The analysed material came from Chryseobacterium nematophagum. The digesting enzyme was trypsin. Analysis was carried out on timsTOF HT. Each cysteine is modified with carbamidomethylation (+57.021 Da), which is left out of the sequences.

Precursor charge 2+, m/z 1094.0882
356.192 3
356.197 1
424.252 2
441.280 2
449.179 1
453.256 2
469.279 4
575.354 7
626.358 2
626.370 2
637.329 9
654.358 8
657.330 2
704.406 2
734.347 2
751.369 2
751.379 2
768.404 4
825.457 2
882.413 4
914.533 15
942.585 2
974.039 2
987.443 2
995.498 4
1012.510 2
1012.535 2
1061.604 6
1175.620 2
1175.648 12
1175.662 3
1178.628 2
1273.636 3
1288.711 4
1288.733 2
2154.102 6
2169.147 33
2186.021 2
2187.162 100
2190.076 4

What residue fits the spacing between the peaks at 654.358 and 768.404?
The residue mass of asparagine (N) is 114.043, which matches the gap of 114.046.

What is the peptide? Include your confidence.
1. QNLINANMINFPLETSVIR 0.99

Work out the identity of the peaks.
b3	356.192
b4	469.279
y5	575.354
a6	626.370
b6-NH3	637.329
b6	654.358
b7-NH3	751.369
b7	768.404
b8-NH3	882.413
y8	914.533
b9-NH3	995.498
b9	1012.535
y9	1061.604
y10	1175.648
b11	1273.636
y11	1288.733
prec	2187.162

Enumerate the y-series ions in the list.
y5, y8, y9, y10 and y11.

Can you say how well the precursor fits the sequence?
The expected m/z is 1094.0832, making the error +4.6 ppm.